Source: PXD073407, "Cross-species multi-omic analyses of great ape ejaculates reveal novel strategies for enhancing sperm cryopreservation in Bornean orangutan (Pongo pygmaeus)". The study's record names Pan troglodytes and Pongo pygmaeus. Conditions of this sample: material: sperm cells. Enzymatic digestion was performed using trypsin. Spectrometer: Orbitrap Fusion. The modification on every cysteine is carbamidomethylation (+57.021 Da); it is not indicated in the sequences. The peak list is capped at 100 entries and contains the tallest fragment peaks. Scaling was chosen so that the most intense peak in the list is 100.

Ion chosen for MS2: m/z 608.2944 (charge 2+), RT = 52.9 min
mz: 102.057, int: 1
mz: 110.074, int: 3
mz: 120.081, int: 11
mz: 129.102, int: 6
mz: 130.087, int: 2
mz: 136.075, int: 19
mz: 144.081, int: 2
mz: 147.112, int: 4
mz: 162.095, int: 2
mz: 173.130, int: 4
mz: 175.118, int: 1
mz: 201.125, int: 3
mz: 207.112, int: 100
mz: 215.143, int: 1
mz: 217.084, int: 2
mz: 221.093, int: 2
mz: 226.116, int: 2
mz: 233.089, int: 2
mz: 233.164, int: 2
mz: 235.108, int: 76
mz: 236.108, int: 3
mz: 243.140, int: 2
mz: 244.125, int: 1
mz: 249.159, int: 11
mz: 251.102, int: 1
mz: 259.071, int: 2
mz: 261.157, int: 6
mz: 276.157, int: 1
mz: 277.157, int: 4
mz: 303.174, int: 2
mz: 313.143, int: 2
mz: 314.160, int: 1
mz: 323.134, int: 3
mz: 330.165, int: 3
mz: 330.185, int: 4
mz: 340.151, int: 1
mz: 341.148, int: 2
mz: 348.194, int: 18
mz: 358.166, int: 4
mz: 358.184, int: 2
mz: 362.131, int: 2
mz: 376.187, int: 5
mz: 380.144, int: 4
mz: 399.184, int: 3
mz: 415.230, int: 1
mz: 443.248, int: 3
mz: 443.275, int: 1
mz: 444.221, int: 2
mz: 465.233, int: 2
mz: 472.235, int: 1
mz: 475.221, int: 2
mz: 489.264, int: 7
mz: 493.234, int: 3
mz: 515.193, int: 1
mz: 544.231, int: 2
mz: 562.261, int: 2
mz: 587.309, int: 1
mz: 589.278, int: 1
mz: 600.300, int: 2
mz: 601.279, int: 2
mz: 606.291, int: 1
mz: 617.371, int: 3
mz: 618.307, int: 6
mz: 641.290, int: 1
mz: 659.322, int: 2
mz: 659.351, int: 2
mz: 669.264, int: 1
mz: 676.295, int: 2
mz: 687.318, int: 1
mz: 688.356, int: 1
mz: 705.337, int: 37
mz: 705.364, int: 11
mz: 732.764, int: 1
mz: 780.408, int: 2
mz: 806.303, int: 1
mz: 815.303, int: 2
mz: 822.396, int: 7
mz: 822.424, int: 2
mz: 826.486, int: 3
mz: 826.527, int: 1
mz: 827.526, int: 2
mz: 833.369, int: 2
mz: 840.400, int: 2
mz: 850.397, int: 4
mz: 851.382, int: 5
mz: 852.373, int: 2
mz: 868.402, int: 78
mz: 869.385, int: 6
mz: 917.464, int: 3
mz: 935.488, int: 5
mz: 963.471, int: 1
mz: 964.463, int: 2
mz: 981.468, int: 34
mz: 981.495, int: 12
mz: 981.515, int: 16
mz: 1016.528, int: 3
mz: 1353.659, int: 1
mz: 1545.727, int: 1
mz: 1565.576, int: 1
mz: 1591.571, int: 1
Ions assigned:
207.112,a2
868.402,y7
235.108,b2
705.337,y6
136.075,immonium Y
348.194,b3
981.495,y8
120.081,immonium F
489.264,y4
822.396,b7-H2O
618.307,y5
129.102,y1-H2O
261.157,y2
376.187,y3
851.382,y7-NH3
380.144,int. YSE
330.185,b3-H2O
358.166,y3-H2O
850.397,y7-H2O
147.112,y1
330.165,int. SEL
362.131,int. YSE-H2O
964.463,y8-NH3
840.400,b7
130.087,y1-NH3
600.300,y5-H2O
601.279,y5-NH3
472.235,y4-NH3
244.125,y2-NH3
963.471,y8-H2O
687.318,y6-H2O
251.102,int. YS
Rank 1: SFLYSELS(fo)NK
Chance of being right: 0.90
Not ruled out: none in contention
PTMs: formylation on S8
Theoretical neutral mass: 1214.5819 Da
Explained intensity: 68%
Backbone bonds with an ion: 8 of 9
Neutral mass: 1214.574 Da